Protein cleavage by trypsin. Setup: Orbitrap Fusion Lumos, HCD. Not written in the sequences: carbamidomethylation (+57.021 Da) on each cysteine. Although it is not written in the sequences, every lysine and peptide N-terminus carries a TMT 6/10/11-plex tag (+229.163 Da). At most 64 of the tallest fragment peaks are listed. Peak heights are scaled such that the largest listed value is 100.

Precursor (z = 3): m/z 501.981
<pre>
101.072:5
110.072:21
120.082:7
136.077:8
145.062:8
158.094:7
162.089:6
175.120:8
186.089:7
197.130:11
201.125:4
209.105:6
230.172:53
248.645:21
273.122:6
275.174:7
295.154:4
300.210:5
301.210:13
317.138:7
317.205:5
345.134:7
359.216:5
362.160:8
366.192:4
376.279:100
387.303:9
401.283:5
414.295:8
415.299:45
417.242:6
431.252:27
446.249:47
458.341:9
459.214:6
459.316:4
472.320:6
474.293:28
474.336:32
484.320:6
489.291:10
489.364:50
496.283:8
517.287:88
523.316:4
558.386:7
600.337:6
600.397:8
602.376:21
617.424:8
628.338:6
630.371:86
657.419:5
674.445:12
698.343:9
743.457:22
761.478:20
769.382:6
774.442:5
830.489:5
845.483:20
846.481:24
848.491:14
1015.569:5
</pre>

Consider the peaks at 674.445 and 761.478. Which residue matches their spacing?
The difference is 87.033, which corresponds to serine (S), residue mass 87.032.

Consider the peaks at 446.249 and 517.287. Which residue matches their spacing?
A residue mass of 71.037, that of alanine (A), matches the observed gap of 71.038.

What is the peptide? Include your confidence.
TDAILSGQIK
Match probability: 0.99
Next best: none close

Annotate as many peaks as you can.
y(1) at 376.279, y(2) at 489.364, y(3) at 617.424, y(4) at 674.445, y(5) at 761.478, b(2) at 446.249, b(3) at 517.287, b(4) at 630.371, b(5) at 743.457, b(6) at 830.489, b(8) at 1015.569, y(3)-NH3 at 600.397, y(4)-NH3 at 657.419, a(3) at 489.291, a(4) at 602.376, internal-SG at 145.062, internal-GQ-CO at 158.094, internal-GQ at 186.089, internal-LS at 201.125, internal-SGQ at 273.122, Q immonium at 101.072, cleaved tag at 230.172

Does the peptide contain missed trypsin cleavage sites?
Zero.

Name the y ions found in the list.
y1, y2, y3, y4 and y5.

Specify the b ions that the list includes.
b2, b3, b4, b5, b6 and b8.